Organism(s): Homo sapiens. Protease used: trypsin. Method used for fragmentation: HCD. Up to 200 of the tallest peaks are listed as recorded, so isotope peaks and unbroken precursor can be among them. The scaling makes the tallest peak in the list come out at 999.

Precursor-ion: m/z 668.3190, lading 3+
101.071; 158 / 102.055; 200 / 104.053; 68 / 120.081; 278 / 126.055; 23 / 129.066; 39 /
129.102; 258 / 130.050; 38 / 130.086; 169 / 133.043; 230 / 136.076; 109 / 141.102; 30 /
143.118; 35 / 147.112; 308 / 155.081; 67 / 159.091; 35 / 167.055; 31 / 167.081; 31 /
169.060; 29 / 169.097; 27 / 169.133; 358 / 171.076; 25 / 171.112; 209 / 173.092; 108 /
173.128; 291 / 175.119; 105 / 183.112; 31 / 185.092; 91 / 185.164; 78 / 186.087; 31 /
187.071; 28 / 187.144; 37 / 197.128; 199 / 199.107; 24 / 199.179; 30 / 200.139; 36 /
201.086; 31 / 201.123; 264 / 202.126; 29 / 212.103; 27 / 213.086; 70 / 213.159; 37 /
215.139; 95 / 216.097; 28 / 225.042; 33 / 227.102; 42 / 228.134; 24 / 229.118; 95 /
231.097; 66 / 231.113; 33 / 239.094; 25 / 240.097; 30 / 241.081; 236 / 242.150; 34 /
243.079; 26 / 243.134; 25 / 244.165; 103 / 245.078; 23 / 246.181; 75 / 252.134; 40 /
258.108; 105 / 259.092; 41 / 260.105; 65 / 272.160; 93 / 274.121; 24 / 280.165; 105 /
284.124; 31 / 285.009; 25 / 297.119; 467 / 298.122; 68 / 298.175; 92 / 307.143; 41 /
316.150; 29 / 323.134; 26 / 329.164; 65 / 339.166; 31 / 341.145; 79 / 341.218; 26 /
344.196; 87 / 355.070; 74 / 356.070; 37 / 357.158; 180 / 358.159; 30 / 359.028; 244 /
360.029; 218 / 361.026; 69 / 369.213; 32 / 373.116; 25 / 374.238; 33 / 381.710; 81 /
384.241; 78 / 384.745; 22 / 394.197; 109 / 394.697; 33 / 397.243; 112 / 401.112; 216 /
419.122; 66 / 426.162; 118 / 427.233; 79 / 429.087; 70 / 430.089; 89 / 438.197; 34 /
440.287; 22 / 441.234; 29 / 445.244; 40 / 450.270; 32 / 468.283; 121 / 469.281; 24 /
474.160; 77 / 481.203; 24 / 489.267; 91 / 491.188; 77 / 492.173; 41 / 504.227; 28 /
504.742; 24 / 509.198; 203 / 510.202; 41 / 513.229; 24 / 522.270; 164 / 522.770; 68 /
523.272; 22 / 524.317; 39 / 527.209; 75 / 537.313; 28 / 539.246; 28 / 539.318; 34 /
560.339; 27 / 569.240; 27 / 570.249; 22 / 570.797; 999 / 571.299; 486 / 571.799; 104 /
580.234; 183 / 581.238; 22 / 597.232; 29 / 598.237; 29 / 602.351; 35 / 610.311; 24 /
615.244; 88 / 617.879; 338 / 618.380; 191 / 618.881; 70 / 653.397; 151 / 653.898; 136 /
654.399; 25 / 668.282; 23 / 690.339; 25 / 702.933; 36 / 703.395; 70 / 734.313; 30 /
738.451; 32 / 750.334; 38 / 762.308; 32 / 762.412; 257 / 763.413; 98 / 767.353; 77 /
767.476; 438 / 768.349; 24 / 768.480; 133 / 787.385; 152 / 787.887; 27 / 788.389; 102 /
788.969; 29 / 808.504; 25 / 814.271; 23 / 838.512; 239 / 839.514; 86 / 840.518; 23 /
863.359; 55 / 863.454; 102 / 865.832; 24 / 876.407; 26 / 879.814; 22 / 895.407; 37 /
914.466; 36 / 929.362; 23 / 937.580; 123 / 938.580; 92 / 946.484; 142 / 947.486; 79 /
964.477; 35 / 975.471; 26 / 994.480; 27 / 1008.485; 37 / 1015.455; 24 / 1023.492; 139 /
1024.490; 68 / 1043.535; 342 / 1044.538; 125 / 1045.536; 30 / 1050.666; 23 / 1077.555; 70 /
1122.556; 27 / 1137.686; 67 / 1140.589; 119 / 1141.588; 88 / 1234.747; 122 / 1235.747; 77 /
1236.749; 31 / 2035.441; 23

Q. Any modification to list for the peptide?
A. Yes. Modification entry: carbamidomethylation on C3.

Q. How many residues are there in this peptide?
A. Residue count: 18.

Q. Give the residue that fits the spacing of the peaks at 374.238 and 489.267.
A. The residue matching the gap of 115.029 is aspartate (D), residue mass 115.027.

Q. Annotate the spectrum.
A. 147.112 y1 | 246.181 y2 | 374.238 y3 | 489.267 y4 | 602.351 y5 | 703.395 y6 | 946.484 y9 | 1043.535 y10 | 522.270 y10^2+ | 1140.589 y11 | 570.797 y11^2+ | 259.092 b2 | 419.122 b3 | 615.244 b5 | 762.308 b6 | 863.359 b7 | 129.102 y1-H2O | 130.086 y1-NH3 | 241.081 b2-H2O | 401.112 b3-H2O | 597.232 b5-H2O | 102.055 a1 | 231.097 a2 | 734.313 a6 | 212.103 internal-PGG | 252.134 internal-PPG | 341.145 internal-PGGE | 344.196 internal-PVF | 357.158 internal-C(cam)PV | 438.197 internal-PPGGE | 445.244 internal-PVFT | 504.227 internal-C(cam)PVF | 539.246 internal-PPGGET | 101.071 immonium Q | 120.081 immonium F | 133.043 immonium C(cam) | 358.159 internal-C(cam)PV isotope | 522.770 y10^2+ isotope | 523.272 y10^2+ 2nd isotope | 571.299 y11^2+ isotope | 571.799 y11^2+ 2nd isotope | 947.486 y9 isotope | 1044.538 y10 isotope | 1045.536 y10 2nd isotope | 1141.588 y11 isotope

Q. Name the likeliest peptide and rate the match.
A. EEC(cam)PVFTPPGGETLDQVK 0.99

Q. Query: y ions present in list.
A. y1, y2, y3, y4, y5, y6, y9, y10 and y11.